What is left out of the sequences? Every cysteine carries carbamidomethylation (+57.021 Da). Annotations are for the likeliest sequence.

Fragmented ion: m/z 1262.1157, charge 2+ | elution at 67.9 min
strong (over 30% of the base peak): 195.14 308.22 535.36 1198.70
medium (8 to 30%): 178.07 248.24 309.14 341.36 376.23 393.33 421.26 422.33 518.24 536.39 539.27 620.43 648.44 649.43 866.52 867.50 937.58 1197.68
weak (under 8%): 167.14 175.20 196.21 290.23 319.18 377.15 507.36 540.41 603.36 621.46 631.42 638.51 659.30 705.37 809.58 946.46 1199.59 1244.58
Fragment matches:
y2	248.24
y3	319.18
y4	376.23
y5	539.27
y6	638.51
y8	809.58
y9	866.52
y10	937.58
y12	1197.68
b2	195.14
b3	308.22
b4	421.26
b5	535.36
b6	648.44
b7	705.37
b2-NH3	178.07
b3-H2O	290.23
b5-NH3	518.24
b6-NH3	631.42
b10-H2O	946.46
a2	167.14
a4	393.33
a5	507.36
a6 or y6-H2O	620.43
y4 13C	377.15
b5 13C	536.39
y5 13C	540.41
b6 13C	649.43
y9 13C	867.50
Proposed peptide: GHIINIGSTAGSW(diox)PYAGGNVYGATK
Probability: 85%
Alternative assignments: another sequence or form 15%
Mods: dioxidation on W13
Monoisotopic mass: 2522.2190 Da
Precursor error: -0.9 ppm
Matched intensity: 79%
Backbone bonds with an ion: 15 of 24
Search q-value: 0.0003
Measured neutral mass: 2522.217 Da

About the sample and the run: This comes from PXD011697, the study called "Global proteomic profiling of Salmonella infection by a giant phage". Protease: trypsin. Instrument = Orbitrap Fusion Lumos. Fragment masses are of low resolution, good to about 0.5 m/z.